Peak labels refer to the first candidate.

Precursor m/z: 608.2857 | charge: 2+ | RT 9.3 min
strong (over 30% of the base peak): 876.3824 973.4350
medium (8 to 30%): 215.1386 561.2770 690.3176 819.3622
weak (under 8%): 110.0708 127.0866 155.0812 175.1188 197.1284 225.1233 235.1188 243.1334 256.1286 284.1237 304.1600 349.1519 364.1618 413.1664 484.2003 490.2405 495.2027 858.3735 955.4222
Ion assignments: 175.12 -> y1, 304.16 -> y2, 490.24 -> y3, 561.28 -> y4, 690.32 -> y5, 819.36 -> y6, 876.38 -> y7, 973.44 -> y8, 243.13 -> b2, 858.37 -> y7-H2O, 955.42 -> y8-H2O, 225.12 -> b2-H2O, 215.14 -> a2, 127.09 -> internal PG-CO, 155.08 -> internal PG, 284.12 -> internal PGE, 413.17 -> internal PGEE, 484.20 -> internal PGEEA
Best candidate: ELPGEEAWER
Estimated confidence: very high
Mods: none
Theoretical neutral mass: 1214.5568 Da
Precursor mass error: +0.1 ppm
Cleavages seen: 8 of 9
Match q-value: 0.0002
Observed mass: 1214.557 Da
Stretches of unproven order: E1-L2

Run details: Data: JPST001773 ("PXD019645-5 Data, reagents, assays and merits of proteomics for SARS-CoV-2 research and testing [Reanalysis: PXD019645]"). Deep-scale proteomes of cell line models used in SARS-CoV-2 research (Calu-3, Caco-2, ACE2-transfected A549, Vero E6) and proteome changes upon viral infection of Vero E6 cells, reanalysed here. Protease used: trypsin. For these measurements the instrument was Orbitrap Fusion Lumos.